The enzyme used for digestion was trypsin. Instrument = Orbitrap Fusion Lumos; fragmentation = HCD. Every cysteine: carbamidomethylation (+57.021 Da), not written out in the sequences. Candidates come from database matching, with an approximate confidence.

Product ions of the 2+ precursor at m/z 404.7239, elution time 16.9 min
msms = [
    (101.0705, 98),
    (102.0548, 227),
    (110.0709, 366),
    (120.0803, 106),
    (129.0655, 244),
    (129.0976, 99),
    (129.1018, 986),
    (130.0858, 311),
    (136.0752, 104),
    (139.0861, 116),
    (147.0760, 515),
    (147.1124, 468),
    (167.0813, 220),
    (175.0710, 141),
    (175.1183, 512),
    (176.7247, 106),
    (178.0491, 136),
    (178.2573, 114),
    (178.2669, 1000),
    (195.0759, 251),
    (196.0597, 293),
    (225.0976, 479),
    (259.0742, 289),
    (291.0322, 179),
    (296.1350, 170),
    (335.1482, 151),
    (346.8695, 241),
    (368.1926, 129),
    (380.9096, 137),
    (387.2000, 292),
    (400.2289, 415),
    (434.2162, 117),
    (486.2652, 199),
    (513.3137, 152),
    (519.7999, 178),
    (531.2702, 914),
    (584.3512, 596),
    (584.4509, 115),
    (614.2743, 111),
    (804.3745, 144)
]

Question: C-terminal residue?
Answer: Arginine (R)

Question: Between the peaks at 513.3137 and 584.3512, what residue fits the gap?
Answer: The two peaks differ by 71.0375; this matches alanine (A), residue mass 71.0371.

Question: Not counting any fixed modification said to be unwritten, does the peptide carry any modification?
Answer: No, nothing to report.

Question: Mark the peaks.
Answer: [(175.1183, "y_1"), (400.2289, "y_4"), (513.3137, "y_5"), (584.3512, "y_6"), (225.0976, "b_2"), (296.1350, "b_3"), (110.0709, "imm(H)")]

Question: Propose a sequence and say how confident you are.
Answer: SHALPGAR - 0.98

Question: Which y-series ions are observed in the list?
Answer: y1, y4, y5 and y6.